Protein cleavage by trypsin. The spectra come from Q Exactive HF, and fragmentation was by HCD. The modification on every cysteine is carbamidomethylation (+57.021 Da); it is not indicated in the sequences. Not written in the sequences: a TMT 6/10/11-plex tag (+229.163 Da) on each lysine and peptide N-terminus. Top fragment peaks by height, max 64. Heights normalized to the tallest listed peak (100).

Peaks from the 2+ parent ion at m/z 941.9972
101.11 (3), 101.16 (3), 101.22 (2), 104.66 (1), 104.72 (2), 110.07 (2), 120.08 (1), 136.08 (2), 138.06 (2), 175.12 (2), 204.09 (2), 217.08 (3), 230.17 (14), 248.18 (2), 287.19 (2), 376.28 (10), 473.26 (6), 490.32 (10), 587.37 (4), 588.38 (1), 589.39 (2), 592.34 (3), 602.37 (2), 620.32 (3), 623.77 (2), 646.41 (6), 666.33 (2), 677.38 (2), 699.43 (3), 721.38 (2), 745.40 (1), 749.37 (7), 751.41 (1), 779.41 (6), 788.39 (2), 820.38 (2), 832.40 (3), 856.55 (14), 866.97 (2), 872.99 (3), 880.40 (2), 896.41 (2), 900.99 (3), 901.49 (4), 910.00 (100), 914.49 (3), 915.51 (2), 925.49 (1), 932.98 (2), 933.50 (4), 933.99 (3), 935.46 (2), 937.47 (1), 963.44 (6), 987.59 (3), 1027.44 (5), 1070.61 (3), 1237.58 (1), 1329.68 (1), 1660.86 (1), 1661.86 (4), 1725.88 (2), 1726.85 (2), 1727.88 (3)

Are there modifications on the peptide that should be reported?
Yes, it bears oxidation on M6.

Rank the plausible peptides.
GGEFEM(+15.99)MPLGVNK, probability 95%

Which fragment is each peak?
376.28 y1
490.32 y2
589.39 y3
646.41 y4
856.55 y6
987.59 y7
287.19 b1
473.26 b3
620.32 b4
749.37 b5
896.41 b6
1027.44 b7
1237.58 b9
832.40 b6-CH4SO
963.44 b7-CH4SO
1329.68 b11-CH4SO
721.38 a5
910.00 precursor-CH4SO^2
932.98 precursor-H2O^2
120.08 immonium F
230.17 intact tag

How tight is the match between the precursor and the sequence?
theoretical_mz=941.9940; error=+3.4 ppm.

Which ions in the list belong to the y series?
y1, y2, y3, y4, y6 and y7.